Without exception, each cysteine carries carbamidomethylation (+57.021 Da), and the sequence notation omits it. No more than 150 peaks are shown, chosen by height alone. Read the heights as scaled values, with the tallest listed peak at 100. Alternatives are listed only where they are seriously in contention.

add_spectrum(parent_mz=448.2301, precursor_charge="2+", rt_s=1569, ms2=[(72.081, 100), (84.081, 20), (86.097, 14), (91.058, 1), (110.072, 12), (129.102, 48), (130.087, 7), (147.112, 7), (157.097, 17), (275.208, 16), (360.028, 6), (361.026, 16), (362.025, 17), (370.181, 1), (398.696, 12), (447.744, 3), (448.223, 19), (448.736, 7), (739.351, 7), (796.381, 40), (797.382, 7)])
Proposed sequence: VGGEYDKK - firm, 99%
Mods: none; Theoretical neutral mass: 894.4447 Da; Precursor mass error: +1.1 ppm; Explained intensity: 75%; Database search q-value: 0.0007; Protein: PIN like domain-containing protein (PP_3067, Q88ID2); Taxon: Pseudomonas putida
Peak annotations: 147.112: y1 +K; 275.208: y2 +K; 739.351: y6; 370.181: y6++; 796.381: y7 +G; 398.696: y7++; 157.097: b2 +VG; 130.087: y1-NH3; 129.102: a2; 72.081: imm. V; 84.081: imm. K-NH3; 797.382: y7 isotope

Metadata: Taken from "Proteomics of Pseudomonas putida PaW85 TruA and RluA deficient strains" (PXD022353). Source species: Pseudomonas putida KT2440. The peptides come from proteins digested with trypsin. Spectra from LTQ Orbitrap XL.